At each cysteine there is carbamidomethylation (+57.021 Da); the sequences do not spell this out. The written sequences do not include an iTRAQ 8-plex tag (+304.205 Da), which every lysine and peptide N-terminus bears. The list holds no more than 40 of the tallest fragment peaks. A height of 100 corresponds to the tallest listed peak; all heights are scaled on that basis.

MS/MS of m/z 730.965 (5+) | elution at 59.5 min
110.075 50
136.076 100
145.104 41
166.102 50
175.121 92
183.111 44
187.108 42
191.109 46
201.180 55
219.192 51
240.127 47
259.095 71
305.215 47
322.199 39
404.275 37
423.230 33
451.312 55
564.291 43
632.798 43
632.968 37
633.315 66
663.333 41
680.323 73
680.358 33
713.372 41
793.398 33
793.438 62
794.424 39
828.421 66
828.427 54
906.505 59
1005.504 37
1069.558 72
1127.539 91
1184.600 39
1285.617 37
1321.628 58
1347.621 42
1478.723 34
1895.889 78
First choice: RHDDSPDHTIFVGDLAADVTDYLLQETFR (probable, 90%)
Intensity explained: 39%; Backbone bonds with an ion: 12 of 28; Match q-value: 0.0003
Marked peaks: 175.121 is y(1); 423.230 is y(3); 680.323 is y(5); 906.505 is y(7); 1069.558 is y(8); 1184.600 is y(9); 828.427 is b(4); 1127.539 is b(7); 632.798 is b(8)²⁺; 1478.723 is b(10); 632.968 is b(14)³⁺; 1005.504 is b(15)²⁺; 1347.621 is b(9)-H2O; 136.076 is immonium Y

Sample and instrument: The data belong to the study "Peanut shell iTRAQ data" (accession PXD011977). Sampled organism(s): Arachis hypogaea. Recorded for this sample: run type: fraction series; material: shell; extract: high-pH reversed-phase peptide fraction; itraq channels: mixed treatment conditions. Digestion: trypsin. The mass spectrometer used for acquisition was TripleTOF 5600.